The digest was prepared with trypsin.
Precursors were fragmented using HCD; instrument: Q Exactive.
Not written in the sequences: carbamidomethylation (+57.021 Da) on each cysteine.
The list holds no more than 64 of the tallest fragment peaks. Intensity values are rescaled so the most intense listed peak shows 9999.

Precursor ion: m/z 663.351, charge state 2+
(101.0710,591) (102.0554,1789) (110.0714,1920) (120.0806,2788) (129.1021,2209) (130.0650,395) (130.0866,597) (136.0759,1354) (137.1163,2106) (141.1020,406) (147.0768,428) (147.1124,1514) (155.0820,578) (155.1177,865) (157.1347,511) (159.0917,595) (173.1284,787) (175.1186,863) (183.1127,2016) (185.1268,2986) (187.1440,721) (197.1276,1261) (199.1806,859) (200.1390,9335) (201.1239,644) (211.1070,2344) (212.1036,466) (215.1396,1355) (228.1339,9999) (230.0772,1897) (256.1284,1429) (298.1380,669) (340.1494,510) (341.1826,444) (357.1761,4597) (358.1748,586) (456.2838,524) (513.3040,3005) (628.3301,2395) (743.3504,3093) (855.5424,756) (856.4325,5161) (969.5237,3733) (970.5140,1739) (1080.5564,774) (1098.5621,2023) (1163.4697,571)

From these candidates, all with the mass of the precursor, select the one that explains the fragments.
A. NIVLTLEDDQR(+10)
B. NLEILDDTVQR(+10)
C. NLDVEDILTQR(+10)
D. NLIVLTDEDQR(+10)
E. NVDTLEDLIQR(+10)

NLEILDDTVQR(+10), candidate B. Counting the matched b and y ions gives 3 for A, 9 for B, 3 for C, 3 for D and 1 for E.

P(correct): 99%
Annotated peaks: b2 at 228.1339 | a2 at 200.1390 | y7 at 856.4325 | b3 at 357.1761 | y8 at 969.5237 | y6 at 743.3504 | y4 at 513.3040 | y1 at 185.1268 | y5 at 628.3301 | b2-NH3 at 211.1070 | y9 at 1098.5621 | internal TV-H2O at 183.1127 | E immonium at 102.0554 | internal TV-CO at 173.1284 | y9-H2O at 1080.5564 | internal TV at 201.1239 | Q immonium at 101.0710 | b3-NH3 at 340.1494